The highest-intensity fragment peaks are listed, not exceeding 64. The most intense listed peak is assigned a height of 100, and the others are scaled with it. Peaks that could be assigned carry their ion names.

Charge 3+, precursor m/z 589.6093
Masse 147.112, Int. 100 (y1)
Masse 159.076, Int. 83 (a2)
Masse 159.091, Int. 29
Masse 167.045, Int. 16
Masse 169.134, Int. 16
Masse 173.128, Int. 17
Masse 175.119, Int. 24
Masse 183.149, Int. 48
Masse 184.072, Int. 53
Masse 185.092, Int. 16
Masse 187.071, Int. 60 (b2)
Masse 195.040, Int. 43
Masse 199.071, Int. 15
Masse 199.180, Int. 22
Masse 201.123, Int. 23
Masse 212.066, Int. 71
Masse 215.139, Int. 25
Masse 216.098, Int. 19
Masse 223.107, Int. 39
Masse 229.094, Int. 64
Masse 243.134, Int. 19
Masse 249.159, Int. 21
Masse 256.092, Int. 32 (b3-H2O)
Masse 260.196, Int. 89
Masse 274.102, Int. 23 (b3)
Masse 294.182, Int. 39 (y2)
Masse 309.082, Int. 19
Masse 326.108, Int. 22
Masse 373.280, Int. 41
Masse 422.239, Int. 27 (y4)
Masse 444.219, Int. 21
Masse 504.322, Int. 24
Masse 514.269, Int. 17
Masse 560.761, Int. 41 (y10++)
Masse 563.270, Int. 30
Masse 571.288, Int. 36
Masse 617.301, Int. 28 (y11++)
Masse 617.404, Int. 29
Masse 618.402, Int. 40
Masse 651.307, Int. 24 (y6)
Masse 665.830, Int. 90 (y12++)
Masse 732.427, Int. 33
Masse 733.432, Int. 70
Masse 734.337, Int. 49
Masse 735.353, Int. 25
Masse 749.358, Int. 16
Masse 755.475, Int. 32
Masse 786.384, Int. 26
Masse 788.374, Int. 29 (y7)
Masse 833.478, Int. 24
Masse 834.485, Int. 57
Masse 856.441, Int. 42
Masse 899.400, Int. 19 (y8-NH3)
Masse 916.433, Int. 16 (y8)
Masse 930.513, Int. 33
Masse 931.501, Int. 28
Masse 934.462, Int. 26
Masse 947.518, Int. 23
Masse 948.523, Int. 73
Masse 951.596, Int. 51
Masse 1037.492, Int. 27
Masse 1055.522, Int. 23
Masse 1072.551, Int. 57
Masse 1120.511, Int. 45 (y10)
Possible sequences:
1) DASYPLGFQHNDGAFK (prob. 99%)
Modified residues: none | Theoretical neutral mass: 1765.8060 Da | Explained intensity: 28% | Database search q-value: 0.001 | Observed mass: 1765.806 Da

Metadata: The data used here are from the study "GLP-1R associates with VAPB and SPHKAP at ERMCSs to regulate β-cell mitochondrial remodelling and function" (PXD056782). Organism of origin: Rattus norvegicus. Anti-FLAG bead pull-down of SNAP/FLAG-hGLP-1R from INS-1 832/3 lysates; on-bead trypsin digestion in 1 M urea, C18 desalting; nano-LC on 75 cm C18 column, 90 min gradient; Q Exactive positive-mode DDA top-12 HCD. Experimental condition: material: beta cell line (insulinoma cells); extract: anti-FLAG co-immunoprecipitate, on-bead tryptic digest. Digestion protease: trypsin. MS instrument: Q Exactive | fragmentation: HCD.